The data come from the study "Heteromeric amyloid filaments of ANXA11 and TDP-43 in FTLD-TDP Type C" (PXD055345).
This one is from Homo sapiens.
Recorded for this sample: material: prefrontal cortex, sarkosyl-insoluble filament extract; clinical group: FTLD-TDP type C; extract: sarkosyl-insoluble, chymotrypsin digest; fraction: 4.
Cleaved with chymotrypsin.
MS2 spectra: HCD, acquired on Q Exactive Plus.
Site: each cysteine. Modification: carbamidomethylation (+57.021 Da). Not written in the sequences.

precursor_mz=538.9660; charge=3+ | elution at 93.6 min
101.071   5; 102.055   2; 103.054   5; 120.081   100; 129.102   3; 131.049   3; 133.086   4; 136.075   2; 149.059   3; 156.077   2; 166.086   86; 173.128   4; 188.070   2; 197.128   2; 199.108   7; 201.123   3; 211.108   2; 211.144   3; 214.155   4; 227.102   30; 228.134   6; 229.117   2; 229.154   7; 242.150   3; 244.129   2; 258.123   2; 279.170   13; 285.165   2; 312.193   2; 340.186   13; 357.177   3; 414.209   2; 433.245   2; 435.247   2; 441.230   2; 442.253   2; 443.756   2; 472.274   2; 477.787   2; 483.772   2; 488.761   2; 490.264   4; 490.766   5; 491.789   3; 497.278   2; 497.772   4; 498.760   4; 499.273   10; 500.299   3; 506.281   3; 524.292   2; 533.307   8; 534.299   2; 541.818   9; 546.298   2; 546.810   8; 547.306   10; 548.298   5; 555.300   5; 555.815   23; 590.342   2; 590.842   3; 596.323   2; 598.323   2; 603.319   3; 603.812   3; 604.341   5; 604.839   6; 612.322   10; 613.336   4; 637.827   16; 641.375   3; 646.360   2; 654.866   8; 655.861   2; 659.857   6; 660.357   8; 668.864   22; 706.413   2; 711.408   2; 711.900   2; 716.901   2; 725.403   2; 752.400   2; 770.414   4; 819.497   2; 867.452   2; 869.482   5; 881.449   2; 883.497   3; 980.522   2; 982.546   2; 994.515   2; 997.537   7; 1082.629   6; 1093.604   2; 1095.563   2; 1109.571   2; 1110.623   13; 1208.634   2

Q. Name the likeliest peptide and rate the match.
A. QREKVEVQLPELF
How sure: firm, 99%
Lower-ranked matches: none

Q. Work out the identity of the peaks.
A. 101.071 = a1+ | 102.055 = imm E | 120.081 = imm F | 166.086 = y1+ | 199.108 = int(PE-CO) | 201.123 = int(VE-CO) | 211.108 = int(VE-H2O) | 211.144 = int(LP) | 214.155 = int(QL-CO) | 227.102 = int(PE) | 228.134 = int(VQ) | 229.117 = int(VE) | 242.150 = int(QL) | 279.170 = y2+ | 285.165 = b2+ | 340.186 = int(LPE) | 357.177 = int(EVQ) | 414.209 = b3+ | 435.247 = b7++ | 490.264 = b8-H2O++ | 490.766 = b8-NH3++ | 499.273 = b8++ | 524.292 = b4-H2O+ | 546.810 = b9-H2O++ | 547.306 = b9-NH3++ | 555.815 = b9++ | 604.341 = b10++ | 604.839 = b10++ isotope | 641.375 = b5+ | 659.857 = b11-H2O++ | 660.357 = b11-H2O++ isotope | 668.864 = b11++ | 725.403 = b12++ | 752.400 = b6-H2O+ | 770.414 = b6+ | 869.482 = b7+ | 980.522 = b8-NH3+ | 997.537 = b8+ | 1082.629 = a9+ | 1093.604 = b9-NH3+ | 1110.623 = b9+